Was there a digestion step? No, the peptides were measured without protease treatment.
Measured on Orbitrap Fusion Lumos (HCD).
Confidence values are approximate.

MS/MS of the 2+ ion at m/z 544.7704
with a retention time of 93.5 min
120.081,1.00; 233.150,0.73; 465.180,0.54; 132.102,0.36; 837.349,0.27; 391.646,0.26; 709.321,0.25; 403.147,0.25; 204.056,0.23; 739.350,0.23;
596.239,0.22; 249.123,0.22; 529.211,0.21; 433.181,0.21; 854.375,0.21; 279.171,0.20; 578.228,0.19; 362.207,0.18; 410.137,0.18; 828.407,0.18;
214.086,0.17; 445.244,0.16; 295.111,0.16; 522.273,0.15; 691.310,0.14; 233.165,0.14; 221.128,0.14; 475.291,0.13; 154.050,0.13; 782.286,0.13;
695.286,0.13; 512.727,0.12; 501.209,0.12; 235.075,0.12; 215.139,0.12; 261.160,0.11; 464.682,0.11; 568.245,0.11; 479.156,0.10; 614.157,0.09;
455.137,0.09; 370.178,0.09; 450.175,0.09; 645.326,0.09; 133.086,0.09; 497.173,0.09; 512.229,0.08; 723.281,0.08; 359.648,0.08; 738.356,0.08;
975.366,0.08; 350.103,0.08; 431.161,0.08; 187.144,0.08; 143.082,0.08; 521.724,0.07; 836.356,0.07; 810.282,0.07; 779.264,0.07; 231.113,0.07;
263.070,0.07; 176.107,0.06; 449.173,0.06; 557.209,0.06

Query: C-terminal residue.
Leucine or isoleucine (L/I)

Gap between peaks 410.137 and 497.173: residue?
Between the peaks lies a gap of 87.036, matching serine (S), for which the residue mass is 87.032.

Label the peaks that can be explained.
132.10 = y1 +L, 233.15 = y2 +T, 295.11 = b2 +FM(ox), 410.14 = b3 +D, 497.17 = b4 +S, 596.24 = b5 +V, 709.32 = b6 +I, 215.14 = y2-H2O, 362.21 = y3-H2O, 475.29 = y4-H2O, 231.11 = b2-CH4SO, 479.16 = b4-H2O, 578.23 = b5-H2O, 645.33 = b6-CH4SO, 691.31 = b6-H2O, 568.25 = a5, 350.10 = int M(ox)DS, 449.17 = int M(ox)DSV, 120.08 = F immonium

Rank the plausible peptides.
* FM(ox)DSVIFTL 99%